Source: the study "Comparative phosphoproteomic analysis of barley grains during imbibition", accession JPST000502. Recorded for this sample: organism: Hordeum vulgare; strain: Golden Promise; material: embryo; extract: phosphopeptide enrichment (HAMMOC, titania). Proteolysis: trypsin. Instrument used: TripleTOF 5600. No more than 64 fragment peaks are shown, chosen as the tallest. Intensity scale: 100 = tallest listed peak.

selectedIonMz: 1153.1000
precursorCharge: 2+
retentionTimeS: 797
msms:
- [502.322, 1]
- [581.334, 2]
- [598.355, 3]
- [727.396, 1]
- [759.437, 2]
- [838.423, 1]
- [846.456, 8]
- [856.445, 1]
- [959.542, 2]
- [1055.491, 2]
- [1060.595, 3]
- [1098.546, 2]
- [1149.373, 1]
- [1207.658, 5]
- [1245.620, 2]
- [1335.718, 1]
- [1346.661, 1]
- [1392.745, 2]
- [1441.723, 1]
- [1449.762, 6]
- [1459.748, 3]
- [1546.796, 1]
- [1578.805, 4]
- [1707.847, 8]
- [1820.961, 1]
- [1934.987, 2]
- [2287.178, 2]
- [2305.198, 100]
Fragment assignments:
y4 502.32
y7 +GAE 759.44
y8 +S 846.46
y9 +I 959.54
y10 +T 1060.60
y11 +F 1207.66
y12 +Q 1335.72
y13 +G 1392.75
y14 +G 1449.76
y15 +E 1578.81
y16 +E 1707.85
y17 +I 1820.96
y18 +N 1934.99
b6 598.36
b7 +E 727.40
b8 +E 856.45
b11 +GGQ 1098.55
b12 +F 1245.62
b13 +T 1346.66
b14 +I 1459.75
b15 +S 1546.80
b6-NH3 581.33
b8-H2O 838.42
b14-H2O 1441.72
p 2305.20
Peptide call: VTVANIEEGGQFTISGAEEILK
Est. probability: 99%
Also possible: n/a
Mods: none
Monoisotopic mass: 2304.1849 Da
Explained intensity: 97%
Backbone bonds with an ion: 13 of 21
Order not shown by the fragments: V1-A4, G16-E18, E19-K22